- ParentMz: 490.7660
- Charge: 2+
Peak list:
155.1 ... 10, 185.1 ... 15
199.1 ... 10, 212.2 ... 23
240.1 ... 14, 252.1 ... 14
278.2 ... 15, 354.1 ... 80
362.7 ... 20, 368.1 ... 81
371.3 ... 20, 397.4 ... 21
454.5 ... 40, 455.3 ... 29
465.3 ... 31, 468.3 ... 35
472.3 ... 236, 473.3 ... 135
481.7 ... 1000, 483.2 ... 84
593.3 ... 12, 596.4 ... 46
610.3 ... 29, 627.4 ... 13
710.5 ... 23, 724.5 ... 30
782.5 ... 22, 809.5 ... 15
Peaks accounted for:
m/z 354.1: y3 +QAK(+8.01)
m/z 483.2: y4 +E
m/z 596.4: y5 +L
m/z 724.5: y6 +Q
m/z 362.7: y6 2+
m/z 627.4: b5
m/z 465.3: y4-H2O
m/z 368.1: b3-NH3
m/z 610.3: b5-NH3
m/z 481.7: prec-H2O 2+
Best hit: QQQLEQAK(+8.01) 99%
Monoisotopic mass: 979.5178 Da
Error: -0.4 ppm
Cleavages seen: 4 of 7
Measured neutral mass: 979.517 Da
Order not shown by the fragments: Q6-K8

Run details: Sample source (organism): Staphylococcus aureus subsp. aureus str. Newman. Experimental condition: strain: Newman; material: cells; medium: chemically defined medium without methionine; treatment: methionine addition after methionine deprivation; dose: 10 mM methionine. The proteins had been digested by trypsin. Fragment masses are of low resolution, good to about 0.5 m/z.